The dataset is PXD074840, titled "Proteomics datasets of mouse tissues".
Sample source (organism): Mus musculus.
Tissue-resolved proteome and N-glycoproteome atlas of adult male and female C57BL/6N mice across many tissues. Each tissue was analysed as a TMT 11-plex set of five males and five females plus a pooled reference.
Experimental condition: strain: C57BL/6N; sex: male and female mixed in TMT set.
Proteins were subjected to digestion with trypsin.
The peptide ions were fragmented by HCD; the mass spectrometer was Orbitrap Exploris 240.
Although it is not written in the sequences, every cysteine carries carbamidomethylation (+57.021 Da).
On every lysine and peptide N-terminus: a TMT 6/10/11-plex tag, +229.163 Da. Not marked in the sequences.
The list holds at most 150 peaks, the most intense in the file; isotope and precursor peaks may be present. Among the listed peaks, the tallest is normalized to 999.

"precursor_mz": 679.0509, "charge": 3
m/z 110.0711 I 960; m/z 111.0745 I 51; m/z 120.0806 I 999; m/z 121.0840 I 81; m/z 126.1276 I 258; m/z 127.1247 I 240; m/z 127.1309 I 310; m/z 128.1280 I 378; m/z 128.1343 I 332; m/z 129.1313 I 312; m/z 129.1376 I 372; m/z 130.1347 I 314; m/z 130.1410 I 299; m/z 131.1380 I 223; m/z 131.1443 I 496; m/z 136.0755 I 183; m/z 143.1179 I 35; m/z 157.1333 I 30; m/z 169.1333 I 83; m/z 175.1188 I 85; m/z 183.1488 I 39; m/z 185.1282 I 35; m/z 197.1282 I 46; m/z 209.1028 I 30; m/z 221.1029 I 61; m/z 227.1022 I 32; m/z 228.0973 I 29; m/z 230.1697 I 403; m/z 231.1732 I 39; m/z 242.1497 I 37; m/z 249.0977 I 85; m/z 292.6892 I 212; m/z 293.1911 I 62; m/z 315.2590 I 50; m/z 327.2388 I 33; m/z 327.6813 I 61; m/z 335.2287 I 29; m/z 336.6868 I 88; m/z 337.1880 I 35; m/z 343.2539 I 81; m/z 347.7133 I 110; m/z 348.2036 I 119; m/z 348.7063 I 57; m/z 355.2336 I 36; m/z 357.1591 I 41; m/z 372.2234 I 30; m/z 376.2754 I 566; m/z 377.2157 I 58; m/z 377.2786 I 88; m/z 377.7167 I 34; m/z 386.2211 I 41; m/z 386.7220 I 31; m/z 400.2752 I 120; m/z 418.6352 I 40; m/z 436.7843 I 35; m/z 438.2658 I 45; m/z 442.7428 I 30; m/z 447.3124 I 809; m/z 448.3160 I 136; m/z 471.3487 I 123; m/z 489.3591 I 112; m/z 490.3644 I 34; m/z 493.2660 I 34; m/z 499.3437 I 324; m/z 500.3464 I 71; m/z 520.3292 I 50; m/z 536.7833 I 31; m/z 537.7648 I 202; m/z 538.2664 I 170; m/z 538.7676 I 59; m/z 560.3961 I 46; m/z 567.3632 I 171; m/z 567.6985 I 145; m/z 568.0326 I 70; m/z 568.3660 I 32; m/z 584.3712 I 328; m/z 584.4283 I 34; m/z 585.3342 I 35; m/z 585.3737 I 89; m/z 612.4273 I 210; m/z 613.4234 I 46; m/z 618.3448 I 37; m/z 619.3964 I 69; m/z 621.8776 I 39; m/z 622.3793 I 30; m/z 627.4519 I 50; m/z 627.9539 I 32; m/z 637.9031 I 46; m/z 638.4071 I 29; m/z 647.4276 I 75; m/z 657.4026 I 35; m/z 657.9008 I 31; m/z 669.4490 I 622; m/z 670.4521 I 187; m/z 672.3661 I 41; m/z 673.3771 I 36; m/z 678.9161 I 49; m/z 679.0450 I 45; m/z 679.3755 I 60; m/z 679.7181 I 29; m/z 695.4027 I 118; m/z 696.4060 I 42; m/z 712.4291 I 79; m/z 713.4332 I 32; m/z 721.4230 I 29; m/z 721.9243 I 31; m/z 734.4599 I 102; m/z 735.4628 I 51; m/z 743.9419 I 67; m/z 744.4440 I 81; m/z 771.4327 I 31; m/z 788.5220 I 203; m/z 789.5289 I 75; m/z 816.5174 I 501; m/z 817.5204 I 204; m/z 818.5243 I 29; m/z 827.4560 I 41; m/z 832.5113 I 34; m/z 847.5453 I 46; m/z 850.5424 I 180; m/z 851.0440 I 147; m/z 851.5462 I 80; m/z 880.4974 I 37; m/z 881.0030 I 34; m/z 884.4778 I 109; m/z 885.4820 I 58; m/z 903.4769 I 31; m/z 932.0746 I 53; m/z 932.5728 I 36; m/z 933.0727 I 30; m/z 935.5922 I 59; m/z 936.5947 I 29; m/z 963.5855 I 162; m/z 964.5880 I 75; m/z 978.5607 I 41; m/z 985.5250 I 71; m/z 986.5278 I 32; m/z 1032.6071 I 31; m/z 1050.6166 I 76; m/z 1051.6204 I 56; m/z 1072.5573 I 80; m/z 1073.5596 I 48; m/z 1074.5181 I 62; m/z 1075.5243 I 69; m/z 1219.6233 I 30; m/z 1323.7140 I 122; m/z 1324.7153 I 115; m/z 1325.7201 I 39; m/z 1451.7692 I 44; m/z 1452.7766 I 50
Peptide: LGVLGFFSTGDQHAK, 99%
Modifications: only the fixed ones | Molecular formula: C88[13C]8H149N21[15N]2O25 | Theoretical neutral mass: 2034.1304 Da | Error: +0.2 ppm | Cleavages seen: 14 of 14 | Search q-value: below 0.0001 | From protein: Pyrethroid hydrolase Ces2e (Ces2e, Q8BK48) | Taxon: Mus musculus | Residues the ladder does not order: none
Peak identities: 110.0711: imm H; 111.0745: imm H+i; 120.0806: imm F; 121.0840: imm F+i; 126.1276: reporter ion; 127.1247: reporter ion; 127.1309: reporter ion; 128.1280: reporter ion; 128.1343: reporter ion; 129.1313: reporter ion; 129.1376: reporter ion; 130.1347: reporter ion; 130.1410: reporter ion; 131.1380: reporter ion; 131.1443: reporter ion; 209.1028: int(HA); 230.1697: cleaved tag; 231.1732: cleaved tag+i; 292.6892: y3^2; 293.1911: y3^2+i; 315.2590: a1; 343.2539: b1; 348.2036: y4-NH3^2; 348.7063: y4-NH3^2+i; 376.2754: y1; 377.2786: y1+i; 400.2752: b2; 442.7428: y6^2; 447.3124: y2; 448.3160: y2+i; 471.3487: a3; 493.2660: y7^2; 499.3437: b3; 500.3464: b3+i; 536.7833: y8^2; 584.3712: y3; 584.4283: a4; 585.3737: y3+i; 612.4273: b4; 669.4490: b5; 670.4521: b5+i; 679.0450: parent^3; 679.3755: parent^3+i; 695.4027: y4-NH3; 696.4060: y4-NH3+i; 712.4291: y4; 713.4332: y4+i; 788.5220: a6; 789.5289: a6+i; 816.5174: b6; 817.5204: b6+i; 818.5243: b6+2i; 827.4560: y5; 884.4778: y6; 885.4820: y6+i; 935.5922: a7; 936.5947: a7+i; 963.5855: b7; 964.5880: b7+i; 985.5250: y7; 986.5278: y7+i; 1032.6071: b8-H2O; 1050.6166: b8; 1051.6204: b8+i; 1072.5573: y8; 1073.5596: y8+i; 1219.6233: y9; 1323.7140: b11; 1324.7153: b11+i; 1325.7201: b11+2i; 1451.7692: b12; 1452.7766: b12+i